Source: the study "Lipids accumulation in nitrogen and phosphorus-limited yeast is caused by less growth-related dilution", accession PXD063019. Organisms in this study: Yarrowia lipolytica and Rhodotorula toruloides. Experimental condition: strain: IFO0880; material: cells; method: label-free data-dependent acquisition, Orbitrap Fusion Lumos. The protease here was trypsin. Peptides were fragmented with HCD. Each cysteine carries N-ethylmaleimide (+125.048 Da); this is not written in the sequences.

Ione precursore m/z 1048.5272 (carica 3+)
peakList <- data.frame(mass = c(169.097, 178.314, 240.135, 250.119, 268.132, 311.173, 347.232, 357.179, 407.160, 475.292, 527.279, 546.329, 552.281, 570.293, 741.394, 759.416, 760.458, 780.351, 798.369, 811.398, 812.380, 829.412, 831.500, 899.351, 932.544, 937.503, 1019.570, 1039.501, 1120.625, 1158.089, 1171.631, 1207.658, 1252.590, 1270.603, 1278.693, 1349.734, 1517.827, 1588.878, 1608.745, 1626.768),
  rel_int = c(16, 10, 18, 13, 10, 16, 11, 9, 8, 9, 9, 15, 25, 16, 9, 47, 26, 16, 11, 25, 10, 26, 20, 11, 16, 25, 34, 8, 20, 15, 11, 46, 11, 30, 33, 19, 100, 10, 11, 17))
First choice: SNTPAVSTAPADSAPSTAPAAASTSTATLAQSIK
Reliability: probable, 90%
Molecular formula: C131H219N37O52; Precursor mass error: -1.0 ppm; Intensity explained: 85%; Bonds covered: 16 of 33; Protein's organism: Rhodotorula toruloides; Neutral mass: 3142.560 Da; Order not shown by the fragments: S1-V6, S7-A9, P10-A14, P15-T17, P19-A20, T28-L29, S32-K34
Fragment ions: [(169.10, "internal PA"), (240.14, "internal APA"), (311.17, "internal APAA"), (347.23, "y3"), (357.18, "internal STAP"), (475.29, "y4"), (546.33, "y5"), (552.28, "b6-18"), (570.29, "b6"), (759.42, "y16^2+"), (760.46, "y7"), (811.40, "b9-18"), (812.38, "b9-17"), (829.41, "b9"), (831.50, "y8"), (932.54, "y9"), (937.50, "y20^2+"), (1019.57, "y10"), (1120.63, "y11"), (1158.09, "y25^2+"), (1207.66, "y12"), (1252.59, "b14-18"), (1270.60, "b14"), (1278.69, "y13"), (1349.73, "y14"), (1517.83, "y16"), (1588.88, "y17"), (1608.75, "b18-18"), (1626.77, "b18")]